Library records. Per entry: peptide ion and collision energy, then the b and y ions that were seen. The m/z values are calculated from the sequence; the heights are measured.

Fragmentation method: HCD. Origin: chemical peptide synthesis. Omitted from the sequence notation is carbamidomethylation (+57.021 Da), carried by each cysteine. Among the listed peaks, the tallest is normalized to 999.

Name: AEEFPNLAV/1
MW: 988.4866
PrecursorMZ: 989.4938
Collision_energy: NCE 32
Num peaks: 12
189.123 30 y2+
201.087 569 b2+
302.207 40 y3+
330.130 699 b3+
416.250 30 y4+
477.198 170 b4+
513.303 999 y5+
574.251 50 b5+
660.372 140 y6+
688.294 70 b6+
801.378 210 b7+
872.415 60 b8+

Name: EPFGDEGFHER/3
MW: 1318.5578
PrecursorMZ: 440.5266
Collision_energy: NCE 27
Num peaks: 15
175.119 70 y1+
221.114 30 y3++
294.648 20 y4++
304.162 90 y2+
323.159 110 y5++
387.680 180 y6++
441.220 210 y3+
445.194 200 y7++
473.704 999 y8++
547.239 559 y9++
588.289 80 y4+
645.310 260 y5+
774.353 100 y6+
889.380 70 y7+
946.401 110 y8+

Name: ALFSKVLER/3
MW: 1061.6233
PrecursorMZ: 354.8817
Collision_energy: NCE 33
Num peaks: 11
175.119 310 y1+
185.128 80 b2+
304.162 110 y2+
322.708 110 y5++
366.224 150 y6++
417.246 539 y3+
439.758 140 y7++
516.314 999 y4+
644.409 350 y5+
731.441 500 y6+
878.509 30 y7+

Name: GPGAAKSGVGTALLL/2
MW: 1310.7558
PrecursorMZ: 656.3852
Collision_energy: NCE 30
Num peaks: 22
132.102 233 y1+
155.081 89 b2+
212.103 122 b3+
245.186 755 y2+
283.140 144 b4+
354.177 233 b5+
358.270 33 y3+
391.711 22 b10++
442.235 300 b11++
477.754 866 b12++
482.272 111 b6+
534.296 366 b13++
569.304 78 b7+
590.838 67 b14++
626.326 33 b8+
725.394 166 b9+
782.416 78 b10+
883.463 166 b11+
954.500 999 b12+
1029.630 33 y11+
1067.584 799 b13+
1180.668 44 b14+

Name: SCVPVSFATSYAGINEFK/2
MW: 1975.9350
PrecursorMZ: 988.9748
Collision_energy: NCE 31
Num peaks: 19
147.113 120 y1+
248.070 999 b2+
294.181 140 y2+
347.138 200 b3+
423.224 40 y3+
444.191 80 b4+
537.267 280 y4+
543.260 40 b5+
707.372 280 y6+
778.409 240 y7+
815.909 90 y15++
941.473 190 y8+
1028.505 260 y9+
1129.552 340 y10+
1200.589 280 y11+
1347.658 180 y12+
1434.690 370 y13+
1533.758 70 y14+
1630.811 430 y15+

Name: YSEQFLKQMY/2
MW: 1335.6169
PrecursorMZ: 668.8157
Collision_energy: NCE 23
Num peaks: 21
182.081 649 y1+
251.103 230 b2+
313.122 480 y2+
380.145 80 b3+
441.180 150 y3+
508.204 200 b4+
512.759 739 b8++
543.768 80 y8++
569.275 679 y4+
578.279 350 b9++
587.284 90 y9++
655.272 210 b5+
682.359 380 y5+
768.356 390 b6+
829.428 410 y6+
896.451 290 b7+
957.486 210 y7+
1024.510 999 b8+
1086.529 210 y8+
1155.550 599 b9+
1173.561 170 y9+

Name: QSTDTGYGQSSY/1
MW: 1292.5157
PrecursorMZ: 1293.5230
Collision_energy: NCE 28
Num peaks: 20
182.081 104 y1+
216.098 187 b2+
269.113 62 y2+
356.145 250 y3+
432.173 208 b4+
484.204 250 y4+
533.220 166 b5+
541.225 458 y5+
590.242 312 b6+
704.289 791 y6+
753.305 853 b7+
761.310 999 y7+
810.326 645 b8+
862.358 728 y8+
938.385 708 b9+
977.385 229 y9+
1025.417 458 b10+
1078.432 291 y10+
1112.449 291 b11+
1165.464 62 y11+

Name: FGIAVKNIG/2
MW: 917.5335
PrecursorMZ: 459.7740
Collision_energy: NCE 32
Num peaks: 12
189.123 90 y2+
205.097 889 b2+
303.166 140 y3+
318.181 549 b3+
389.218 220 b4+
431.261 999 y4+
488.287 130 b5+
530.330 589 y5+
601.367 919 y6+
714.451 140 y7+
730.425 529 b7+
771.472 310 y8+

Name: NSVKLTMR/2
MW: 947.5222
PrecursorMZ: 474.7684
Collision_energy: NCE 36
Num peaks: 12
175.119 490 y1+
202.082 310 b2+
301.151 110 b3+
306.159 70 y2+
324.697 170 y5++
374.231 20 y6++
407.207 410 y3+
417.747 110 y7++
520.291 949 y4+
648.386 999 y5+
747.455 340 y6+
834.487 80 y7+